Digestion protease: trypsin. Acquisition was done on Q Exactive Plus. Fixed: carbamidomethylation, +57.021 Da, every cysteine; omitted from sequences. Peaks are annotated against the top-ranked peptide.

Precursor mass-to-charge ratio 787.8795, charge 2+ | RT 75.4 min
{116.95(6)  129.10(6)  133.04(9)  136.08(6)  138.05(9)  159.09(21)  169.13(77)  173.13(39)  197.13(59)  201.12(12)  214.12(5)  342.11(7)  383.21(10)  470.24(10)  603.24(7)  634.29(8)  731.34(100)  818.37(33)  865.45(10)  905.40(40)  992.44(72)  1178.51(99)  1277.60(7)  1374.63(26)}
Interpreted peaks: 634.29 is y5, 731.34 is y6, 818.37 is y7, 905.40 is y8, 992.44 is y9, 1178.51 is y10, 1374.63 is y12, 201.12 is b2, 129.10 is y1-H2O, 173.13 is a2, 169.13 is internal-VP-CO, 197.13 is internal-VP, 383.21 is internal-PVW, 470.24 is internal-PVWS, 133.04 is imm C(cam), 159.09 is imm W
Candidates, best first:
  TVPVWSSSPPTCEK - secure
PTMs: only the fixed ones | Molecular formula: C69H107N17O23S | Error: -0.1 ppm | Intensity explained: 92% | Bond coverage: 7 of 13 | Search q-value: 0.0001 | Residues the ladder does not order: T1-V2, P3-V4, P10-K14